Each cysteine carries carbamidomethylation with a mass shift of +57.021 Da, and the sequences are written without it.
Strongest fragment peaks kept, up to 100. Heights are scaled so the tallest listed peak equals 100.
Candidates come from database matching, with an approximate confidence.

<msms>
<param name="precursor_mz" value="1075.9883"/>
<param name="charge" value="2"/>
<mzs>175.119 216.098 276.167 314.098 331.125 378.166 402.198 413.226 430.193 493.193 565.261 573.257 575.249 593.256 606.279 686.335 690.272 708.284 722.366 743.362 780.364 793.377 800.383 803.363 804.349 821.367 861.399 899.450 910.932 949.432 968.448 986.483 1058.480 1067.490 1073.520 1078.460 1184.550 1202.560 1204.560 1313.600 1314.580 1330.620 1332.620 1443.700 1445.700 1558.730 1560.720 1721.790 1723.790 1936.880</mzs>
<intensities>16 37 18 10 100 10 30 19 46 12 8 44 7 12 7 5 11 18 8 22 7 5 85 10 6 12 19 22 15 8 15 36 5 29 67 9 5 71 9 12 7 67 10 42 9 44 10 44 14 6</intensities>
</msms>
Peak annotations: 175.119 -> y1, 216.098 -> b2, 276.167 -> y2, 314.098 -> b3-NH3, 331.125 -> b3, 378.166 -> int. DVY, 402.198 -> a4, 413.226 -> y3, 430.193 -> b4, 493.193 -> int. DVYD, 565.261 -> a5, 573.257 -> y4, 575.249 -> b5-H2O, 593.256 -> b5, 686.335 -> y5, 690.272 -> b6-H2O, 708.284 -> b6, 743.362 -> y6, 793.377 -> a7, 800.383 -> y7, 803.363 -> b7-H2O, 804.349 -> b7-NH3, 821.367 -> b7, 861.399 -> y15^2, 899.450 -> y8, 910.932 -> y16^2, 949.432 -> b8, 968.448 -> y17^2, 986.483 -> y9, 1073.520 -> y10, 1078.460 -> b9, 1184.550 -> y11-H2O, 1202.560 -> y11, 1313.600 -> y12-NH3, 1330.620 -> y12, 1443.700 -> y13, 1558.730 -> y14, 1560.720 -> b15-H2O, 1721.790 -> y15
Assignment: SQDVYDLQESSVGGICHTR
ID confidence: 99%
Precursor mass error: -3.6 ppm
Bonds covered: 17 of 18
Measured neutral mass: 2149.962 Da

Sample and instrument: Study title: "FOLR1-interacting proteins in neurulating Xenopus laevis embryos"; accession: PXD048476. Material from Xenopus laevis was analysed. The study asks how folate receptor 1 (FOLR1) acts during neural tube formation beyond its role in folate transport. FOLR1 was immunoprecipitated from lysates of neurulating Xenopus laevis embryos, and the co-precipitated proteins were identified by LC-MS/MS. Control immunoprecipitations used anti-GFP antibody or normal rabbit IgG. The proteins underwent trypsin digestion. Data were collected on Q Exactive.